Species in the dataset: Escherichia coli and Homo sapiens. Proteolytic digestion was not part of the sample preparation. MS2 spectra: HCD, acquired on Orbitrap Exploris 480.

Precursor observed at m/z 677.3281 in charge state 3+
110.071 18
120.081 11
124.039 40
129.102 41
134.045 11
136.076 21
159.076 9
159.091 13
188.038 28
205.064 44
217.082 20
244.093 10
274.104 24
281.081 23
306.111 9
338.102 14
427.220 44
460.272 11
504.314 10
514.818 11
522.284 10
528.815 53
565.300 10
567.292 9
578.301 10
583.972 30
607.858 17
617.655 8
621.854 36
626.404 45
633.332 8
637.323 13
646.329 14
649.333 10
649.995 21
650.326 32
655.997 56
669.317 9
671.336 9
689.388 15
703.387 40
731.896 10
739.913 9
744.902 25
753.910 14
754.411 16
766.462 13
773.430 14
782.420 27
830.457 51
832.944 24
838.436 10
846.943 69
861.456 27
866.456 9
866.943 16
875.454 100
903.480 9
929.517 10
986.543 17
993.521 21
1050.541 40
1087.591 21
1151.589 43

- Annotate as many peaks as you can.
  134.045: y1 +D | 281.081: y2 +M(ox) | 338.102: y3 +G | 528.815: b8++ | 621.854: b9++ +W | 703.387: b10++ +Y | 753.910: b11++ +T | 782.420: b12++ +G | 846.943: b13++ +E | 875.454: b14++ +G | 217.082: y2-CH4SO | 274.104: y3-CH4SO | 744.902: b11-H2O++ | 838.436: b13-NH3++ | 866.456: b14-H2O++ | 866.943: b14-NH3++ | 655.997: precursor-CH4SO+++ | 244.093: internal-GEG | 110.071: immonium H | 120.081: immonium F | 136.076: immonium Y | 159.091: immonium W | 754.411: b11++ isotope

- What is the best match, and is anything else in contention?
  FRRKAFLHWYTGEGM(ox)D - 0.99

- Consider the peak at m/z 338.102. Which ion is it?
  The peak at m/z 338.102 comes from y3, that is, the last 3 residues (GMD), charge 1+.